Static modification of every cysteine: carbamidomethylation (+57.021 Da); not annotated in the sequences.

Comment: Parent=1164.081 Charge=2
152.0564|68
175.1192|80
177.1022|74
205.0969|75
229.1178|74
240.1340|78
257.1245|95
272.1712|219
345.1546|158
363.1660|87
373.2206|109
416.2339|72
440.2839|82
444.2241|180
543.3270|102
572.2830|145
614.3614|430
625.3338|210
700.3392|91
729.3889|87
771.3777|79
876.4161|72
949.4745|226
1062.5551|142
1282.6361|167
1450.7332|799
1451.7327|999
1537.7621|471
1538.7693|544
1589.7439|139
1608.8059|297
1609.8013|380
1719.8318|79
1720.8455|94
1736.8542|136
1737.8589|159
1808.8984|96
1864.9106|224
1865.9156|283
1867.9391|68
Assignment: GFGTVGAQASPAGYLGYDAGLTPR selected as M+1 (prob. 0.90)
Intensity explained: 89% | Order taken from the database: G1-F2, G3-T4, G6-A7, P11-A12, G13-Y14, G16-Y17, G20-L21
Explained peaks: 175.1192: y(1), 272.1712: y(2), 373.2206: y(3), 543.3270: y(5), 614.3614: y(6), 729.3889: y(7), 949.4745: y(9), 1062.5551: y(10), 1282.6361: y(12), 1450.7332: y(14), 1537.7621: y(15), 1608.8059: y(16), 1736.8542: y(17), 1864.9106: y(19), 205.0969: b(2), 363.1660: b(4), 876.4161: b(10), 1719.8318: y(17)-NH3, 345.1546: b(4)-H2O, 444.2241: b(5)-H2O, 572.2830: b(7)-H2O, 700.3392: b(8)-H2O, 771.3777: b(9)-H2O, 177.1022: a(2), 257.1245: int(GAQ), 1451.7327: y(14) M+1, 1538.7693: y(15) M+1, 1609.8013: y(16) M+1, 1720.8455: y(17)-NH3 M+1, 1737.8589: y(17) M+1, 1865.9156: y(19) M+1

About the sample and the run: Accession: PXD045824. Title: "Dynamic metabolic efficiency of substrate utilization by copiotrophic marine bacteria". Organisms in this study: Alteromonas macleodii and Ruegeria pomeroyi DSS-3. Conditions of this sample: strain: DSS-3; material: cells; medium: glucose + acetate. Digested with trypsin. These spectra were measured on Orbitrap Fusion.